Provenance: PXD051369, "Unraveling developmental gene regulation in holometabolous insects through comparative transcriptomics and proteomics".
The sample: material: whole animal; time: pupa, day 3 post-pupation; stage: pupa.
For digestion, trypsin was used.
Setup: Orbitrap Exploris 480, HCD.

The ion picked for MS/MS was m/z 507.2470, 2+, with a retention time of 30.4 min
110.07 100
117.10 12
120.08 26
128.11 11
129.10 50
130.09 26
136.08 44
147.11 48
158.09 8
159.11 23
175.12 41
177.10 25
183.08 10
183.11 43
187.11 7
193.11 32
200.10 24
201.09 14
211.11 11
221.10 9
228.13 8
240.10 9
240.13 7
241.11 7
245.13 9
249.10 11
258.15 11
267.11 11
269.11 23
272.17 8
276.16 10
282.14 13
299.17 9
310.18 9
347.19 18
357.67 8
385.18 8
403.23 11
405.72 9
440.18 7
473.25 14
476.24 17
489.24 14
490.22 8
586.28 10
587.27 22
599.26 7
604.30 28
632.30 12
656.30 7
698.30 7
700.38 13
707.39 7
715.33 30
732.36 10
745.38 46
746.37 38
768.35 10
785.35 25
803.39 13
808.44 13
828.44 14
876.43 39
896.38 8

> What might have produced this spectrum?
{"[Gln->pyro-Glu]-QVAQQEAEK": "99%"}

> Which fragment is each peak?
147.11 -> y1, 276.16 -> y2, 347.19 -> y3, 476.24 -> y4, 604.30 -> y5, 732.36 -> y6, 803.39 -> y7, 211.11 -> b2, 282.14 -> b3, 129.10 -> y1-H2O, 130.09 -> y1-NH3, 258.15 -> y2-H2O, 586.28 -> y5-H2O, 587.27 -> y5-NH3, 715.33 -> y6-NH3, 357.67 -> y6-H2O++, 183.11 -> a2, 299.17 -> internal VAQ

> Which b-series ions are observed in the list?
b2 and b3.

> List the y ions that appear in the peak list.
y1, y2, y3, y4, y5, y6 and y7.